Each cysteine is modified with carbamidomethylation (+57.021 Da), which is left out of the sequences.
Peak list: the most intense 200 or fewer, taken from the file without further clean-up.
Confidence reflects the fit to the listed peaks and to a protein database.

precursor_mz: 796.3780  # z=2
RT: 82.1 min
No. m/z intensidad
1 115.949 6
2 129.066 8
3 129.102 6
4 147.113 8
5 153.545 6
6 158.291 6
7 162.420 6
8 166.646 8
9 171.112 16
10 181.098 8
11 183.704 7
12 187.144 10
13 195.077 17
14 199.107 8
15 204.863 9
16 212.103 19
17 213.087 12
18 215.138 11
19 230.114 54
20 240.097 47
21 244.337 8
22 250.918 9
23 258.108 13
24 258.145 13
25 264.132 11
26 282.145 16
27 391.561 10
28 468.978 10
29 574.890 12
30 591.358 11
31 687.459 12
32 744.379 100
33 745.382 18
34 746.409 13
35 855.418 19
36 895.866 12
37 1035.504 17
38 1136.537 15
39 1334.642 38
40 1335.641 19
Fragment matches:
129.102	y1-H2O
147.113	y1
171.112	internal PT-CO
181.098	internal PT-H2O
199.107	internal PT
230.114	a2
240.097	b2-H2O
258.108	b2
258.145	y2-H2O
744.379	y6
745.382	y6+i
855.418	y7-NH3
1035.504	y8
1136.537	y9
1334.642	y11
1335.641	y11+i
Top hit: QEPTTYQPEEIEK
Conf.: very likely
Mods: none | Error: +0.1 ppm | Intensity explained: 62% | Bond coverage: 5 of 12 | From protein: Valine--tRNA ligase (valS, P56000) | Protein positions: 5-17 | Taxon: Helicobacter pylori | Observed mass: 1590.741 Da | Order taken from the database: Q1-E2, P3-T4, Y6-Q7, P8-E12

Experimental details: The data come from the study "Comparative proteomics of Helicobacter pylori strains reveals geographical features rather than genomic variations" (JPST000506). The enzyme used for digestion was trypsin.